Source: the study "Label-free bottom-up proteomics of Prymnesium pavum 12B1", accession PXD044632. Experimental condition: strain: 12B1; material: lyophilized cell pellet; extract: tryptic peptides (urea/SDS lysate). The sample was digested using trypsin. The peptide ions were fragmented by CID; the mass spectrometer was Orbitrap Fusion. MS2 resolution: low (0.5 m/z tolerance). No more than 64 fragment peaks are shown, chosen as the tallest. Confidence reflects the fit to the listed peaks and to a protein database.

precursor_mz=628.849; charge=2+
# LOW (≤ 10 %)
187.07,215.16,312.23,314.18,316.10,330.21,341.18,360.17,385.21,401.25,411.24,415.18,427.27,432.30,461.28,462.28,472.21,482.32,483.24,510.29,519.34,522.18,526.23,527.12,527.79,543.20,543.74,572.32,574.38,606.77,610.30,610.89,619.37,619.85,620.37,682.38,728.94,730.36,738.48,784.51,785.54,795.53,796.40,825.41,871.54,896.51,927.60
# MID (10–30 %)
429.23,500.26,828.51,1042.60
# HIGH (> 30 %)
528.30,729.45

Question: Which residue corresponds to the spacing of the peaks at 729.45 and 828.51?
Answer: Here the gap is 99.06, a match for valine (V) with its residue mass of 99.07.

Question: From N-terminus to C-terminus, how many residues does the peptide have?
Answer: Its length is 11 residues.

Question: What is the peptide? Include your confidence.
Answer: {"LTDVVPISWAR": "near certain, 99%"}

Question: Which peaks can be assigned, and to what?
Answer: 215.16 is b2, 312.23 is b3-H2O, 330.21 is b3, 401.25 is a4, 429.23 is b4, 500.26 is a5, 510.29 is b5-H2O, 519.34 is y4, 528.30 is b5, 619.85 is prec-H2O^2, 729.45 is y6, 730.36 is y6 iso1, 828.51 is y7, 927.60 is y8, 1042.60 is y9

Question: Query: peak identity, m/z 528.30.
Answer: Peak m/z 528.30 -> b5: the first 5 residues (LTDVV), charge 1+.

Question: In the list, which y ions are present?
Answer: y4, y6, y7, y8 and y9.